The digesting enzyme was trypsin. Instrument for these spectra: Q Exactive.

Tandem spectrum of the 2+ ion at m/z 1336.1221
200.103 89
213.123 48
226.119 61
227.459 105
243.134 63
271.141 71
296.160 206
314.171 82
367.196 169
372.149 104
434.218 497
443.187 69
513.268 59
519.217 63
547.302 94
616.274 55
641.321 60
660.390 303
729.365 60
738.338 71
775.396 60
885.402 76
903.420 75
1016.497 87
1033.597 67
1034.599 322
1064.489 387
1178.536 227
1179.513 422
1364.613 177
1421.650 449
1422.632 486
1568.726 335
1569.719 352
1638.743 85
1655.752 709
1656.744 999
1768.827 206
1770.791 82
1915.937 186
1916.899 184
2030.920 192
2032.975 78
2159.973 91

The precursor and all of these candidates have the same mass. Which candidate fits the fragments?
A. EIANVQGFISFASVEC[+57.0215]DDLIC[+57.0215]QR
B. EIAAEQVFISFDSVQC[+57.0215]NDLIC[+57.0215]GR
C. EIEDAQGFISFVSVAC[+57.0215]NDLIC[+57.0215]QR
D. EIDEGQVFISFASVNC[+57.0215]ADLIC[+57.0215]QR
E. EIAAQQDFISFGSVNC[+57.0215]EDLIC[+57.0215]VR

Best fit: E

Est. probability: 0.90
Identified fragments:
AQ internal 200.103
b2 243.134
AAQ internal 271.141
b3-H2O 296.160
b3 314.171
b4-H2O 367.196
QQD internal 372.149
y3 434.218
AQQD internal 443.187
b5 513.268
QQDF internal 519.217
y4 547.302
b6 641.321
y5 660.390
b7-H2O 738.338
b8-H2O 885.402
b8 903.420
b9 1016.497
y8 1064.489
y9 1178.536
y11 1364.613
y12 1421.650
y13 1568.726
y13 isotope 1569.719
y14-NH3 1638.743
y14 1655.752
y14 isotope 1656.744
y15 1768.827
y16 1915.937
y17 2030.920